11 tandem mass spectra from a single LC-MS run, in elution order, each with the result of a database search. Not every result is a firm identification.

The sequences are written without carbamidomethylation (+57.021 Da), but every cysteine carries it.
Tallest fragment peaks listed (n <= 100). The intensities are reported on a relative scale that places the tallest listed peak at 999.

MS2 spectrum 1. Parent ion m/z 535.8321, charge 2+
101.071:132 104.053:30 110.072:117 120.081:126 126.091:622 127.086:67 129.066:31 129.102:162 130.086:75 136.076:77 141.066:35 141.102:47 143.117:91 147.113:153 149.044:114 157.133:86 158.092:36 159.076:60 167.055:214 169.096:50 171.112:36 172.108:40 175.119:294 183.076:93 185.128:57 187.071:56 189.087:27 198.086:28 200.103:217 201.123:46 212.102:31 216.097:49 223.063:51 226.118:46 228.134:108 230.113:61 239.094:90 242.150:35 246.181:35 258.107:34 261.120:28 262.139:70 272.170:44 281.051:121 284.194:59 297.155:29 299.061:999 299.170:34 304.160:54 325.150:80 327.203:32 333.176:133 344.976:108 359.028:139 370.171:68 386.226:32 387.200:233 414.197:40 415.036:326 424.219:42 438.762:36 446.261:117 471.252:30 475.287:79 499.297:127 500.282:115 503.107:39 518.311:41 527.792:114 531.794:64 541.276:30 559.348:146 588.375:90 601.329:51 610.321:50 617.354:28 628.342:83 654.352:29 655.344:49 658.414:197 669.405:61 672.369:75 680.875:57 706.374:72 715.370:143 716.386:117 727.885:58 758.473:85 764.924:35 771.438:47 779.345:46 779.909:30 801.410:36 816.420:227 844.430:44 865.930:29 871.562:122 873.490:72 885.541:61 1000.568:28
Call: AQLK(ac)ITQVK
Posterior probability: 0.90
Molecular formula: C48H87N13O14; Calculated monoisotopic mass: 1069.6495 Da; Error: +0.1 ppm; Species: Streptomyces coelicolor; Measured neutral mass: 1069.650 Da; Residues the ladder does not order: A1-Q2, T6-Q7
Marked peaks: 101.071 is imm. Q | 126.091 is imm. K(ac)-NH3 | 129.102 is y(1)-H2O | 130.086 is y(1)-NH3 | 143.117 is imm. K(ac) | 147.113 is y(1) | 172.108 is a(2) | 183.076 is b(2)-NH3 | 200.103 is b(2) | 242.150 is b(4)²⁺ | 246.181 is y(2) | 475.287 is y(4) | 588.375 is y(5) | 758.473 is y(6) | 871.562 is y(7)

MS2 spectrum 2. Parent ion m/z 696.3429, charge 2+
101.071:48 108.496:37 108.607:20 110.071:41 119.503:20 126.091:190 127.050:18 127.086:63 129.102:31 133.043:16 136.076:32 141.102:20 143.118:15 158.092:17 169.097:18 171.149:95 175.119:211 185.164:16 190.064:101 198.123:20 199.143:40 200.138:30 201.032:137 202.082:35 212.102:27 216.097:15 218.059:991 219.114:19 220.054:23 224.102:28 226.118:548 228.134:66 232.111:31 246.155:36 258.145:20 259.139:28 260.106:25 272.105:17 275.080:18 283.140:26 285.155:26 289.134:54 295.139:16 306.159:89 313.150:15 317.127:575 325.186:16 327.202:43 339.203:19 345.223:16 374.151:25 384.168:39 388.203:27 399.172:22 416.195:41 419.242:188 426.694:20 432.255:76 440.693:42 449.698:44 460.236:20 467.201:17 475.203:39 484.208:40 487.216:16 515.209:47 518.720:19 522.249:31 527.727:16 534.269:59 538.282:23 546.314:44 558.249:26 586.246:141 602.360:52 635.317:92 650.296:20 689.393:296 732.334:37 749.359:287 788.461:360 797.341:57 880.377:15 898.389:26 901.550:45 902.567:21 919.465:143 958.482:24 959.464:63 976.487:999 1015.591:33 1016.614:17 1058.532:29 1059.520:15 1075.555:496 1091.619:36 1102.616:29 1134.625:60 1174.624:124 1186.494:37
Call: GCVVGK(ac)NTDIMR
Posterior probability: 0.99
Molecular formula: C56H98N18O19S2; Calculated monoisotopic mass: 1390.6697 Da; Error: +1.1 ppm; Species: Streptomyces coelicolor; Measured neutral mass: 1390.671 Da; Residues the ladder does not order: G1-C2
Marked peaks: 126.091 is imm. K(ac)-NH3 | 133.043 is imm. C(cam) | 143.118 is imm. K(ac) | 158.092 is y(1)-NH3 | 171.149 is int. VV-CO | 175.119 is y(1) | 190.064 is a(2) | 199.143 is int. VV | 200.138 is int. GK(ac)-CO | 216.097 is int. NT | 218.059 is b(2) | 228.134 is int. GK(ac) | 232.111 is int. CV-CO | 260.106 is int. CV | 285.155 is int. K(ac)N | 289.134 is a(3) | 306.159 is y(2) | 317.127 is b(3) | 327.202 is int. VGK(ac) | 388.203 is a(4) | 416.195 is b(4) | 419.242 is y(3) | 460.236 is y(7)²⁺ | 534.269 is y(4) | 538.282 is y(9)²⁺ | 635.317 is y(5) | 732.334 is y(6)-NH3 | 749.359 is y(6) | 919.465 is y(7) | 958.482 is y(8)-H2O | 959.464 is y(8)-NH3 | 976.487 is y(8) | 1058.532 is y(9)-NH3 | 1075.555 is y(9) | 1174.624 is y(10)

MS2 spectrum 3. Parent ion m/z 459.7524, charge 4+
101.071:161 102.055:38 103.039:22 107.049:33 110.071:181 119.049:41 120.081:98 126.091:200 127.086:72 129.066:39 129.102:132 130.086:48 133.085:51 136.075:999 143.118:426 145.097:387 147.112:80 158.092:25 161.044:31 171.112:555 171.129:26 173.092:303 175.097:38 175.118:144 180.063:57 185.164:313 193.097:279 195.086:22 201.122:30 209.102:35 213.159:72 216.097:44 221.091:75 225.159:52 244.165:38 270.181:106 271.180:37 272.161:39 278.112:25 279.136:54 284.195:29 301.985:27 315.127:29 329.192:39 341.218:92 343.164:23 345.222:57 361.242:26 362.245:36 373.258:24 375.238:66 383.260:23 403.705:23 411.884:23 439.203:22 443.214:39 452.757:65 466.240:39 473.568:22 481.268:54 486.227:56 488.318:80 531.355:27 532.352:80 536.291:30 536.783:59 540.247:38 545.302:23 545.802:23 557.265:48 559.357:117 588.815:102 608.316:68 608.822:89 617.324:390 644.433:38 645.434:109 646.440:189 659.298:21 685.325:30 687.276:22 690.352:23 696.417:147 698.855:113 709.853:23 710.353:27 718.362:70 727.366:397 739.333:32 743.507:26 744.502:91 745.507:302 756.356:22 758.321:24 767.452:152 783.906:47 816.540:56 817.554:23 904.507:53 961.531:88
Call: VAVIGYGSQGHAHALSLR
Posterior probability: 0.99
Molecular formula: C81H130N26O23; Calculated monoisotopic mass: 1834.9802 Da; Error: +0.2 ppm; Measured neutral mass: 1834.980 Da; Residues the ladder does not order: V1-A2, S16-L17
Marked peaks: 101.071 is imm. Q | 110.071 is imm. H | 136.075 is imm. Y | 143.118 is a(2) | 158.092 is y(1)-NH3 | 171.112 is b(2) | 175.118 is y(1) | 185.164 is int. VI-CO | 193.097 is int. GY-CO | 195.086 is int. GH | 201.122 is int. LS | 209.102 is int. HA | 213.159 is int. VI | 216.097 is int. SQ | 221.091 is int. GY | 270.181 is b(3) | 272.161 is int. ALS | 278.112 is int. GYG | 284.195 is int. AVI | 341.218 is int. AVIG | 375.238 is y(3) | 383.260 is b(4) | 411.884 is y(12)³⁺ | 452.757 is y(8)²⁺ | 466.240 is y(13)³⁺ | 481.268 is y(9)²⁺ | 488.318 is y(4) | 536.291 is y(10)-H2O²⁺ | 536.783 is y(10)-NH3²⁺ | 545.302 is y(10)²⁺ | 545.802 is y(10)²⁺ M+1 | 559.357 is y(5) | 588.815 is y(11)²⁺ | 608.316 is y(12)-H2O²⁺ | 608.822 is y(12)-H2O²⁺ M+1 | 617.324 is y(12)²⁺ | 696.417 is y(6) | 698.855 is y(13)²⁺ | 718.362 is y(14)-H2O²⁺ | 727.366 is y(14)²⁺ | 767.452 is y(7) | 783.906 is y(15)²⁺ | 904.507 is y(8) | 961.531 is y(9)

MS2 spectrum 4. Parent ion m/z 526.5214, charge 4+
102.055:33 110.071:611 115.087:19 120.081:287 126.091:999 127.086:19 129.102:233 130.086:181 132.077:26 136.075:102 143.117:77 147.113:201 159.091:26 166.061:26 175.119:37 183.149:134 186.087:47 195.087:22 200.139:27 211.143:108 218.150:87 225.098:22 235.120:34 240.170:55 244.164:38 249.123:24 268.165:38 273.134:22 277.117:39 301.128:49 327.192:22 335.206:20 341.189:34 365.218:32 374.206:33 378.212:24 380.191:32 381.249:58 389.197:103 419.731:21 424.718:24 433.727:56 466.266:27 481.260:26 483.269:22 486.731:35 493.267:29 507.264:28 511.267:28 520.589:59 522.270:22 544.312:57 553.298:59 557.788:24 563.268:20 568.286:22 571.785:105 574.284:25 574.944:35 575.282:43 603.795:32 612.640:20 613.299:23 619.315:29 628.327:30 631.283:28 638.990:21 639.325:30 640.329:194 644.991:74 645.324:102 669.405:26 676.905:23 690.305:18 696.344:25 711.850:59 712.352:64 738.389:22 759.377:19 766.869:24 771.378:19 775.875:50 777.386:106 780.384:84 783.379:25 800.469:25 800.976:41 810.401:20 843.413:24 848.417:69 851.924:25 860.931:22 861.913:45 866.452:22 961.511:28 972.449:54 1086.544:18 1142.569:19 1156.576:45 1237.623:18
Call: K(ac)PLYHGQFELAHSSTFAK
Posterior probability: 0.98
Molecular formula: C98H143N25O27; Calculated monoisotopic mass: 2102.0585 Da; Error: -1.0 ppm; Species: Streptomyces coelicolor; Measured neutral mass: 2102.056 Da; Residues the ladder does not order: none
Marked peaks: 102.055 is imm. E | 110.071 is imm. H | 120.081 is imm. F | 126.091 is imm. K(ac)-NH3 | 129.102 is y(1)-H2O | 130.086 is y(1)-NH3 | 136.075 is imm. Y | 143.117 is a(1) | 147.113 is y(1) | 183.149 is int. PL-CO | 186.087 is int. GQ | 195.087 is int. HG | 200.139 is y(2)-H2O | 211.143 is int. PL | 218.150 is y(2) | 225.098 is int. HS | 240.170 is a(2) | 249.123 is int. TF | 268.165 is b(2) | 273.134 is int. YH-CO | 277.117 is int. FE | 301.128 is int. YH | 341.189 is b(5)²⁺ | 365.218 is y(3) | 374.206 is int. PLY | 380.191 is y(7)-H2O²⁺ | 381.249 is b(3) | 389.197 is y(7)²⁺ | 424.718 is y(8)²⁺ | 433.727 is b(7)²⁺ | 466.266 is y(4) | 481.260 is y(9)²⁺ | 507.264 is b(8)²⁺ | 511.267 is int. PLYH | 520.589 is y(14)³⁺ | 522.270 is precursor-NH3⁴⁺ | 544.312 is b(4) | 553.298 is y(5) | 563.268 is b(9)-NH3²⁺ | 568.286 is int. PLYHG | 571.785 is b(9)²⁺ | 574.944 is y(15)³⁺ | 575.282 is y(15)³⁺ M+1 | 612.640 is y(16)³⁺ | 619.315 is y(11)²⁺ | 628.327 is b(10)²⁺ | 640.329 is y(6) | 644.991 is y(17)³⁺ | 645.324 is y(17)³⁺ M+1 | 696.344 is int. PLYHGQ | 711.850 is y(13)²⁺ | 712.352 is y(13)²⁺ M+1 | 738.389 is b(6) | 759.377 is y(7)-H2O | 771.378 is y(14)-H2O²⁺ | 777.386 is y(7) | 780.384 is y(14)²⁺ | 810.401 is b(14)-H2O²⁺ | 848.417 is y(8) | 860.931 is b(15)-H2O²⁺ | 861.913 is y(15)²⁺ | 866.452 is b(7) | 961.511 is y(9) | 1142.569 is b(9) | 1237.623 is y(11)

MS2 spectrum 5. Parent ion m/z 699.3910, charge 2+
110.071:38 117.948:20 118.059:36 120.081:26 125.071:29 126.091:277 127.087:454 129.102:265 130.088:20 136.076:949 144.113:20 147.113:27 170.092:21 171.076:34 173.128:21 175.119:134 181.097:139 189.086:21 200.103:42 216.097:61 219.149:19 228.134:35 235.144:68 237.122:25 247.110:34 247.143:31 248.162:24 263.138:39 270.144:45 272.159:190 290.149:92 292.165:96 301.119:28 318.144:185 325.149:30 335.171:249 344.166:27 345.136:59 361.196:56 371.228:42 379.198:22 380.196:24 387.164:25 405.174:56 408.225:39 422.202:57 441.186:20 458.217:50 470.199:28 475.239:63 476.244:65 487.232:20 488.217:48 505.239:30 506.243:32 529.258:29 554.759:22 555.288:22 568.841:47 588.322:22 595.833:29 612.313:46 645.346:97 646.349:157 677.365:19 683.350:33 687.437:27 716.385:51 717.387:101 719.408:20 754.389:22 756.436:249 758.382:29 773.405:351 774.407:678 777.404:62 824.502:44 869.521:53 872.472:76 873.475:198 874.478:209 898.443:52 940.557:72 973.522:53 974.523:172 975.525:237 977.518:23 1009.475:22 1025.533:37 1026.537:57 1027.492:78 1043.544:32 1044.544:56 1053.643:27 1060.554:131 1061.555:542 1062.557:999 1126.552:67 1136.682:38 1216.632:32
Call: TNELAIPK(ac)SVQR
Posterior probability: 0.90
Molecular formula: C60H104N18O20; Calculated monoisotopic mass: 1396.7674 Da; Error: +0.0 ppm; Species: Streptomyces coelicolor; Measured neutral mass: 1396.767 Da; Residues the ladder does not order: T1-N2, P7-Q11
Marked peaks: 126.091 is imm. K(ac)-NH3 | 175.119 is y(1) | 216.097 is b(2) | 345.136 is b(3) | 458.217 is b(4) | 529.258 is b(5) | 756.436 is y(6) | 869.521 is y(7) | 940.557 is y(8) | 1053.643 is y(9)

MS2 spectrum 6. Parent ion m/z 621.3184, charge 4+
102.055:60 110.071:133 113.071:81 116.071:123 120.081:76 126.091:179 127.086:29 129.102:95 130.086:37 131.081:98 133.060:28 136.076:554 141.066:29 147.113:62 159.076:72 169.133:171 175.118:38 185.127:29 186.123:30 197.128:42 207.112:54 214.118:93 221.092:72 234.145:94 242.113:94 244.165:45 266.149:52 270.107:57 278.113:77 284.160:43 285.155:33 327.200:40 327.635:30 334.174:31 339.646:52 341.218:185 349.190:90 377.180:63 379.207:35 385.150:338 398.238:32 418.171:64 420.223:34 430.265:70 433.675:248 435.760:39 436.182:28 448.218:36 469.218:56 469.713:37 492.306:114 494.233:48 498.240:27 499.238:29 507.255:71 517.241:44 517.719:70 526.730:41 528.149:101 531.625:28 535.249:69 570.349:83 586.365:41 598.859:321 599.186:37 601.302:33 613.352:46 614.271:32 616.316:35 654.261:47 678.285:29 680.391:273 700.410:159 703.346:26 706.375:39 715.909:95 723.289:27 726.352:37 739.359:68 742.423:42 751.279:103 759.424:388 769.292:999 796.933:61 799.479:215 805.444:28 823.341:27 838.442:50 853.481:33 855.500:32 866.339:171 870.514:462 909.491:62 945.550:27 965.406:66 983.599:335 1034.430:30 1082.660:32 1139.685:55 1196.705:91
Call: K(ac)AHDCDPVSAYGGVIAVNRPVSK
Posterior probability: 0.99
Molecular formula: C107H172N32O34S; Calculated monoisotopic mass: 2481.2434 Da; Error: +0.4 ppm; Species: Streptomyces coelicolor; Measured neutral mass: 2481.244 Da; Residues the ladder does not order: K1-H3, P20-V21
Marked peaks: 110.071 is imm. H | 126.091 is imm. K(ac)-NH3 | 129.102 is y(1)-H2O | 130.086 is y(1)-NH3 | 131.081 is int. SA-CO | 136.076 is imm. Y | 141.066 is int. SA-H2O | 147.113 is y(1) | 159.076 is int. SA | 169.133 is int. PV-CO | 185.127 is int. IA | 186.123 is int. VN-CO | 197.128 is int. PV | 214.118 is int. VN | 221.092 is int. YG | 234.145 is y(2) | 266.149 is int. PVS-H2O | 278.113 is int. YGG | 284.160 is int. PVS | 285.155 is int. AVN | 327.200 is int. GGVI | 327.635 is b(5)²⁺ | 341.218 is int. GVIA | 377.180 is int. YGGV | 379.207 is b(3) | 385.150 is b(6)²⁺ | 398.238 is int. IAVN | 430.265 is y(4) | 433.675 is b(7)²⁺ | 435.760 is y(8)²⁺ | 492.306 is y(9)²⁺ | 494.233 is b(4) | 517.719 is b(9)-H2O²⁺ | 526.730 is b(9)²⁺ | 528.149 is int. HDCD | 570.349 is y(11)²⁺ | 586.365 is y(5) | 598.859 is y(12)²⁺ | 654.261 is b(5) | 680.391 is y(13)²⁺ | 700.410 is y(6) | 715.909 is y(14)²⁺ | 751.279 is b(6)-H2O | 759.424 is y(15)²⁺ | 769.292 is b(6) | 799.479 is y(7) | 853.481 is y(8)-NH3 | 866.339 is b(7) | 870.514 is y(8) | 965.406 is b(8) | 983.599 is y(9) | 1034.430 is b(9)-H2O | 1082.660 is y(10) | 1139.685 is y(11) | 1196.705 is y(12)

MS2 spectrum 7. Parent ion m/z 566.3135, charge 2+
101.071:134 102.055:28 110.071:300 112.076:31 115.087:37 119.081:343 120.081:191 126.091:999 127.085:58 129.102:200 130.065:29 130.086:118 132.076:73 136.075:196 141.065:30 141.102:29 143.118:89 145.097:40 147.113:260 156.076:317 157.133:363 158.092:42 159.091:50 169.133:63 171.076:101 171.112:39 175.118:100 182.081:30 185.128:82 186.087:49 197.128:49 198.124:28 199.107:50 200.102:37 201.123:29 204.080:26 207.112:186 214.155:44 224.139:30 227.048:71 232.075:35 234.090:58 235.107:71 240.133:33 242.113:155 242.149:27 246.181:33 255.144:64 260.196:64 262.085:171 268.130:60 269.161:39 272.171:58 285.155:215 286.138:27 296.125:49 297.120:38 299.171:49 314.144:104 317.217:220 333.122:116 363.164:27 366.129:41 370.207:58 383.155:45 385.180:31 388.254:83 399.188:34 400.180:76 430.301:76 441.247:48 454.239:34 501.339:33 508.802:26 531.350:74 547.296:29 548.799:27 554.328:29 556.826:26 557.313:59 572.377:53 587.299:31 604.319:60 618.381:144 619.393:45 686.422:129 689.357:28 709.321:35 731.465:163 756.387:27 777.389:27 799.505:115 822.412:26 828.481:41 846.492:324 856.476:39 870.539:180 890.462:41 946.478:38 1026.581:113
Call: TCALNALAAVK
Posterior probability: 0.99
Molecular formula: C48H86N14O15S; Calculated monoisotopic mass: 1130.6118 Da; Error: +0.6 ppm; Species: Streptomyces coelicolor; Measured neutral mass: 1130.612 Da; Residues the ladder does not order: T1-C2
Marked peaks: 129.102 is y(1)-H2O | 130.086 is y(1)-NH3 | 147.113 is y(1) | 234.090 is a(2) | 246.181 is y(2) | 262.085 is b(2) | 317.217 is y(3) | 333.122 is b(3) | 388.254 is y(4) | 501.339 is y(5) | 557.313 is precursor-H2O²⁺ | 572.377 is y(6) | 686.422 is y(7) | 799.505 is y(8) | 870.539 is y(9)

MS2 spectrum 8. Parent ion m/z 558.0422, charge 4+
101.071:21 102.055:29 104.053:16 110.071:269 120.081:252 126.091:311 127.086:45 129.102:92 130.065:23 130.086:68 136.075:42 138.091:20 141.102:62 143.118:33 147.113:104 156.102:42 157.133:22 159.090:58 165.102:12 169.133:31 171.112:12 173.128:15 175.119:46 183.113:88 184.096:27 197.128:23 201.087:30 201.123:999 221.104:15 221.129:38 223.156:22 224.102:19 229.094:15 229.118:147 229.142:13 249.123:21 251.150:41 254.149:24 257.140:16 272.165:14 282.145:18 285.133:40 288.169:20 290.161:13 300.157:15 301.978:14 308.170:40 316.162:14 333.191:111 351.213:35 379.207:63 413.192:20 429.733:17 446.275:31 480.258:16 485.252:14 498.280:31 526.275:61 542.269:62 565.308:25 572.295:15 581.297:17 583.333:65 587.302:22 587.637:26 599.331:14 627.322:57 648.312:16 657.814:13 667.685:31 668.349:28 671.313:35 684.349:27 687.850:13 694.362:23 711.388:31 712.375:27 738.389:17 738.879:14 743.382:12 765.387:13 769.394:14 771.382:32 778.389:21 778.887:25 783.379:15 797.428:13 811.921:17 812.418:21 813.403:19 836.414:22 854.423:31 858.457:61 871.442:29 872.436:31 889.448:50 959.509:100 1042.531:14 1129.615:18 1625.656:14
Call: DLAGIHFTGSTK(ac)TFQHLWK
Posterior probability: 0.99
Molecular formula: C104H153N27O28; Calculated monoisotopic mass: 2228.1378 Da; Error: +0.8 ppm; Species: Streptomyces coelicolor; Measured neutral mass: 2228.140 Da; Residues the ladder does not order: D1-L2, G4-I5, G9-T11
Marked peaks: 101.071 is imm. Q | 110.071 is imm. H | 120.081 is imm. F | 126.091 is imm. K(ac)-NH3 | 129.102 is y(1)-H2O | 130.086 is y(1)-NH3 | 143.118 is imm. K(ac) | 147.113 is y(1) | 159.090 is imm. W | 171.112 is int. GI | 201.123 is a(2) | 221.129 is int. FT-CO | 223.156 is int. IH-CO | 229.118 is b(2) | 249.123 is int. FT | 251.150 is int. IH | 257.140 is int. HF-CO | 272.165 is a(3) | 282.145 is b(3)-H2O | 285.133 is int. HF | 300.157 is b(3) | 308.170 is int. GIH | 316.162 is y(2)-NH3 | 333.191 is y(2) | 379.207 is int. QHL | 413.192 is int. FQH | 429.733 is y(6)²⁺ | 446.275 is y(3) | 480.258 is y(7)²⁺ | 526.275 is int. FQHL | 565.308 is y(8)²⁺ | 583.333 is y(4) | 587.302 is y(14)³⁺ | 587.637 is y(14)³⁺ M+1 | 667.685 is y(17)³⁺ | 687.850 is y(11)²⁺ | 694.362 is y(5)-NH3 | 711.388 is y(5) | 738.389 is y(12)²⁺ | 811.921 is y(13)²⁺ | 812.418 is y(13)²⁺ M+1 | 858.457 is y(6) | 871.442 is y(14)-H2O²⁺ | 959.509 is y(7) | 1129.615 is y(8)

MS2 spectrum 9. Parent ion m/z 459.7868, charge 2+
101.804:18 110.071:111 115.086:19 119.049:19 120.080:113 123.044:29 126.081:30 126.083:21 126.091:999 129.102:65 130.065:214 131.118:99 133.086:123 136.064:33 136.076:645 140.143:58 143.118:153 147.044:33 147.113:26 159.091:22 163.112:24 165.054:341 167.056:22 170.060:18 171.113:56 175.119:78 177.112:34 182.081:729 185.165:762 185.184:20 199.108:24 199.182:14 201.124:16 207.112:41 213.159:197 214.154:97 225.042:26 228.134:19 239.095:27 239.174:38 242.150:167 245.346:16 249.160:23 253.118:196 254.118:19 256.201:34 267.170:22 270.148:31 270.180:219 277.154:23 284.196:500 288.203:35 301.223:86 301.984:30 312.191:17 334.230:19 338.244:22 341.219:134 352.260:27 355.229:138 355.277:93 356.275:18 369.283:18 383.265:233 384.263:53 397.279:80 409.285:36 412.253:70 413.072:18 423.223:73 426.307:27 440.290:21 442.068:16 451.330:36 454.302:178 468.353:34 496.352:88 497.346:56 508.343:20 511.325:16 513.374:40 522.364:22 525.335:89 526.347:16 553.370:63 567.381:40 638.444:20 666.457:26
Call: LK(ac)VLFEK
Posterior probability: 0.75
Measured neutral mass: 917.559 Da
Marked peaks: 120.080 is imm. F | 126.091 is imm. K(ac)-NH3 | 129.102 is y(1)-H2O | 143.118 is imm. K(ac) | 147.113 is y(1) | 256.201 is a(2) | 267.170 is b(2)-NH3 | 284.196 is b(2) | 383.265 is b(3) | 423.223 is y(3) | 468.353 is a(4) | 496.352 is b(4)

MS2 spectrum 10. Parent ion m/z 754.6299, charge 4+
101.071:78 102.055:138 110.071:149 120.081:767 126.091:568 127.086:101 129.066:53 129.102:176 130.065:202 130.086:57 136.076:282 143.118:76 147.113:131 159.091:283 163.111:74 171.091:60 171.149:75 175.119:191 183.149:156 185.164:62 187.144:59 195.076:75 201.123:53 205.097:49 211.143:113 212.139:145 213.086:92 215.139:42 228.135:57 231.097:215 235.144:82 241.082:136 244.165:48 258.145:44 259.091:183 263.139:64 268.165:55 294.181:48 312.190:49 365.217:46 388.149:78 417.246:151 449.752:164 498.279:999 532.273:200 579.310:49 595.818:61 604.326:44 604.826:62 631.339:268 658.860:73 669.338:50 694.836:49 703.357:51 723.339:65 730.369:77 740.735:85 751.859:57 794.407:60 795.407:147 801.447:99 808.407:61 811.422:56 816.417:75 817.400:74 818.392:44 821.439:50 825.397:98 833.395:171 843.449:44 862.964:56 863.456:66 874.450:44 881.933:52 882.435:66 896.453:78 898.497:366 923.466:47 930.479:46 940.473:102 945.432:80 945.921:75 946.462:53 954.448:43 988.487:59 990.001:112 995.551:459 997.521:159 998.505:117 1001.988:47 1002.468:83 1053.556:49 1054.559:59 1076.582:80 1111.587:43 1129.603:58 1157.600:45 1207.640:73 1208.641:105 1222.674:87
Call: EEFGGSAWSQVIHDHLGGLPPK(ac)VDLER
Posterior probability: 0.90
Molecular formula: C135H203N37O42; Calculated monoisotopic mass: 3014.4886 Da; Error: +0.6 ppm; Species: Streptomyces coelicolor; Measured neutral mass: 3014.490 Da; Residues the ladder does not order: F3-W8, S9-I12, H13-L16, G17-L19, L25-E26
Marked peaks: 101.071 is imm. Q | 102.055 is a(1) | 110.071 is imm. H | 120.081 is imm. F | 126.091 is imm. K(ac)-NH3 | 143.118 is imm. K(ac) | 159.091 is imm. W | 175.119 is y(1) | 183.149 is int. LP-CO | 205.097 is int. FG | 211.143 is int. LP | 228.135 is int. QV | 231.097 is a(2) | 241.082 is b(2)-H2O | 259.091 is b(2) | 268.165 is int. PK(ac) | 365.217 is int. PPK(ac) | 388.149 is b(3)-H2O | 417.246 is y(3) | 449.752 is y(7)²⁺ | 498.279 is y(8)²⁺ | 532.273 is y(4) | 579.310 is int. PPK(ac)VD | 631.339 is y(5) | 801.447 is y(6) | 862.964 is y(15)²⁺ | 898.497 is y(7) | 945.432 is b(18)-H2O²⁺ | 945.921 is b(18)-NH3²⁺ | 995.551 is y(8) | 1002.468 is b(19)-NH3²⁺ | 1076.582 is y(19)²⁺ | 1222.674 is y(11)

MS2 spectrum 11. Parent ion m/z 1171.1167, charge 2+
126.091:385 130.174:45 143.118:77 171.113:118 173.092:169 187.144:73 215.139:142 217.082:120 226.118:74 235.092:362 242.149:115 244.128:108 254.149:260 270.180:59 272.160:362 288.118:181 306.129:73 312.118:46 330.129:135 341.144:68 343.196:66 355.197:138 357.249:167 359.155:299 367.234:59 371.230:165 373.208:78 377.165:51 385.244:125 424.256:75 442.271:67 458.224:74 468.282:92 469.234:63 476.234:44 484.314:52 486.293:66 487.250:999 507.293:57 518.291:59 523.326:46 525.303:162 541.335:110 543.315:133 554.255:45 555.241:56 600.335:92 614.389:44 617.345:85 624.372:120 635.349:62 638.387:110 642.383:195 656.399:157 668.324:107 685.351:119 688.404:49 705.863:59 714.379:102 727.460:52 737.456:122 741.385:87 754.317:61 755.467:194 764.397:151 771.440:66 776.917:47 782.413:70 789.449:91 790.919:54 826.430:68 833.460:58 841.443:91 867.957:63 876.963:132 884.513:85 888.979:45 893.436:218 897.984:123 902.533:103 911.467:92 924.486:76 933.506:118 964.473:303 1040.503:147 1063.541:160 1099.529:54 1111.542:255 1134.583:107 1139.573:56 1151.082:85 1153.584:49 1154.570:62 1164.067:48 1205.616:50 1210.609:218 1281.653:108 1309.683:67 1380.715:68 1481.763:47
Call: ITGLTK(ac)VFPIHTSVEEAVAATD
Posterior probability: 0.99
Molecular formula: C105H169N25O35; Calculated monoisotopic mass: 2340.2213 Da; Error: -1.0 ppm; Species: Streptomyces coelicolor; Measured neutral mass: 2340.219 Da; Residues the ladder does not order: I1-T2, P9-E15, T21-D22
Marked peaks: 126.091 is imm. K(ac)-NH3 | 143.118 is imm. K(ac) | 187.144 is a(2) | 215.139 is b(2) | 217.082 is y(2)-H2O | 226.118 is int. AAT-H2O | 235.092 is y(2) | 242.149 is int. AVA | 244.128 is int. AAT | 254.149 is b(3)-H2O | 272.160 is b(3) | 288.118 is y(3)-H2O | 306.129 is y(3) | 312.118 is int. EEA-H2O | 330.129 is int. EEA | 343.196 is int. VAAT | 357.249 is a(4) | 359.155 is y(4)-H2O | 367.234 is b(4)-H2O | 371.230 is int. TK(ac)V | 373.208 is int. TGLT | 377.165 is y(4) | 385.244 is b(4) | 458.224 is y(5)-H2O | 468.282 is b(5)-H2O | 476.234 is y(5) | 484.314 is int. LTK(ac)V | 486.293 is b(5) | 635.349 is int. PIHTSV | 638.387 is b(6)-H2O | 656.399 is b(6) | 737.456 is b(7)-H2O | 755.467 is b(7) | 833.460 is b(15)²⁺ | 888.979 is b(16)-H2O²⁺ | 897.984 is b(16)²⁺ | 902.533 is b(8) | 933.506 is b(17)²⁺

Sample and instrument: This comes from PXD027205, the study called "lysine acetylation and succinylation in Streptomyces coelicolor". Biological source: Streptomyces coelicolor. Sample conditions: strain: M145; material: mycelium cells; medium: TSB with 50 mM glucose; time: log phase, 2 days. Enzymatic digestion was performed using trypsin. Instrument: Q Exactive HF-X (fragmentation by HCD).